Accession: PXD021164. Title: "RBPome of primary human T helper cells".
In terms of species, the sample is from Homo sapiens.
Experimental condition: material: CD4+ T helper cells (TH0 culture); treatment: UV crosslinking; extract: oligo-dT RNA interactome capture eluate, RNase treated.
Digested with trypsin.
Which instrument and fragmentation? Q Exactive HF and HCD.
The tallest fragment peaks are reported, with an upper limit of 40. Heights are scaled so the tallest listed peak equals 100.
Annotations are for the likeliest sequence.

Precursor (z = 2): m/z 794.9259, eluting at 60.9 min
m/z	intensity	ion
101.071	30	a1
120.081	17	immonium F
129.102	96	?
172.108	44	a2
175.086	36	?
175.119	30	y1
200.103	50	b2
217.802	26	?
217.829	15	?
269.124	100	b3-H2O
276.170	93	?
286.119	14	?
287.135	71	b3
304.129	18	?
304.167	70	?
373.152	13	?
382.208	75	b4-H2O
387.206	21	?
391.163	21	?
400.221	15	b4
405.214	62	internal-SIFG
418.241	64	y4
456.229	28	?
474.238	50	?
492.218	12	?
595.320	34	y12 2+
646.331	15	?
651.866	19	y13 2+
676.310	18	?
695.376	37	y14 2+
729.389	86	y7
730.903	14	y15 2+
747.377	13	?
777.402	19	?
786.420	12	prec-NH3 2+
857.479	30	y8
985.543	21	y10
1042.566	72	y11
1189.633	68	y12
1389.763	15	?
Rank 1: (cam)-AASIFGGAKPVDTAAR (85%)
Elemental formula: C69H113N21O22 | Calculated monoisotopic mass: 1587.8369 Da | Matched intensity: 62% | Species: Homo sapiens | Observed mass: 1587.837 Da | Residues the ladder does not order: G7-A8, P10-D12, T13-A15